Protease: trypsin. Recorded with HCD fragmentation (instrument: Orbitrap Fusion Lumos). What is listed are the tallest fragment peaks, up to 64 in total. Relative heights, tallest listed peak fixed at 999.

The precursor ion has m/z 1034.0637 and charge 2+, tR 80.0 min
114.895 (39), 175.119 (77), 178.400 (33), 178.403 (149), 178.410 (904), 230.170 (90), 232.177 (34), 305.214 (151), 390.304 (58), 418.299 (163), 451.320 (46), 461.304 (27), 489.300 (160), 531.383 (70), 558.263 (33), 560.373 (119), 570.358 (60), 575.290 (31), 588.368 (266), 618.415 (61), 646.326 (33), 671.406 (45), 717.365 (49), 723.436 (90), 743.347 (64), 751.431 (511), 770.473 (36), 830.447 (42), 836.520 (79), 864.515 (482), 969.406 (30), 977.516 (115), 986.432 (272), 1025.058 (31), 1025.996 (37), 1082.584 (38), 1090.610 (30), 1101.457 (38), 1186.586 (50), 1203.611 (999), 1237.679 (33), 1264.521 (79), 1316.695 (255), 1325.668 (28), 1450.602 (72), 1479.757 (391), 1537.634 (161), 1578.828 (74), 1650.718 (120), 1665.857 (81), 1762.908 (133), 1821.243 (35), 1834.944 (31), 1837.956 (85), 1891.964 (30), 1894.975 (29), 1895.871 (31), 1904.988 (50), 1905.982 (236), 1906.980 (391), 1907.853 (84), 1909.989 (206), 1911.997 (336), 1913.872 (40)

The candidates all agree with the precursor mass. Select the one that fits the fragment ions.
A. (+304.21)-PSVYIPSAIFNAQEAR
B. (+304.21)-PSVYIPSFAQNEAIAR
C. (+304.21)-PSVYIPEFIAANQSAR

Pick C, (+304.21)-PSVYIPEFIAANQSAR. Ion types: b and y; matched: 10 for A, 10 for B and 17 for C.

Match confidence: confident
Peak assignments:
- y1, 175.119
- y5, 575.290
- y6, 646.326
- y7, 717.365
- y8, 830.447
- y9, 977.516
- y11, 1203.611
- y12, 1316.695
- y13, 1479.757
- y14, 1578.828
- y15, 1665.857
- b2, 489.300
- b3, 588.368
- b4, 751.431
- b5, 864.515
- b7, 1090.610
- b8, 1237.679
- y5-NH3, 558.263
- y11-NH3, 1186.586
- b3-H2O, 570.358
- a2, 461.304
- a3, 560.373
- a4, 723.436
- a5, 836.520
- parent-H2O++, 1025.058
- intact tag, 305.214